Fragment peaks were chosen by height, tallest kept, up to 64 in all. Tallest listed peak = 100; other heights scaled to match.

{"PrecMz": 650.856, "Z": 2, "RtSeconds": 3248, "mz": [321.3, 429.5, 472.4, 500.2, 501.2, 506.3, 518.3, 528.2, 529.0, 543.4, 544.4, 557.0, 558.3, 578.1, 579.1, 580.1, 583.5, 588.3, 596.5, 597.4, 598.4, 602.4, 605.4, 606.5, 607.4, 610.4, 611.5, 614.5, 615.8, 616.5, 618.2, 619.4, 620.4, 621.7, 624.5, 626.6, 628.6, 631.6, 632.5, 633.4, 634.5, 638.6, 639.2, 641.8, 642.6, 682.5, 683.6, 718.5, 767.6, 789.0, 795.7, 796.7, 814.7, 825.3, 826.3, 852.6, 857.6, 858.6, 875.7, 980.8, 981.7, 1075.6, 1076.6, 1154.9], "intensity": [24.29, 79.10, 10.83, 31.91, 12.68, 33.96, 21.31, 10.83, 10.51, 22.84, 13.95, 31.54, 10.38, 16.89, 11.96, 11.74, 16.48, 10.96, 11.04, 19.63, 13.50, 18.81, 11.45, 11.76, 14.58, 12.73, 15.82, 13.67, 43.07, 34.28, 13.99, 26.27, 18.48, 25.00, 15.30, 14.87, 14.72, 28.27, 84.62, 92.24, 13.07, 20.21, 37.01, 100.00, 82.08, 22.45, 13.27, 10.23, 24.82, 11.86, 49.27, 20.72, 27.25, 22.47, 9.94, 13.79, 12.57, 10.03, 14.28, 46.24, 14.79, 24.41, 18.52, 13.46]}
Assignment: RPSEIVIGQC(pam)K, 85%
Intensity explained: 25% | Cleavages seen: 5 of 10 | Taxon: Homo sapiens
Peak labels: y2 at 321.3 | y4 at 506.3 | b5 at 583.5 | y5-NH3 at 602.4 | y5 at 619.4 | precursor-H2O++ at 641.8 | b6 at 682.5 | y6 at 718.5 | b7 at 795.7 | b7 isotope at 796.7 | b8 at 852.6 | b9 at 980.8 | b9 isotope at 981.7

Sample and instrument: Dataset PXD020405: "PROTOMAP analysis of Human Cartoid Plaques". The specimen is from Homo sapiens. Conditions of this sample: material: carotid atherosclerotic plaque tissue; clinical group: carotid atherosclerosis; method: SDS-PAGE in-gel tryptic digest, label-free LC-MS/MS; fraction: gel band 7. The sample was digested using trypsin. The spectra were recorded with CID fragmentation. The fragment scans are low resolution (about ±0.5 m/z).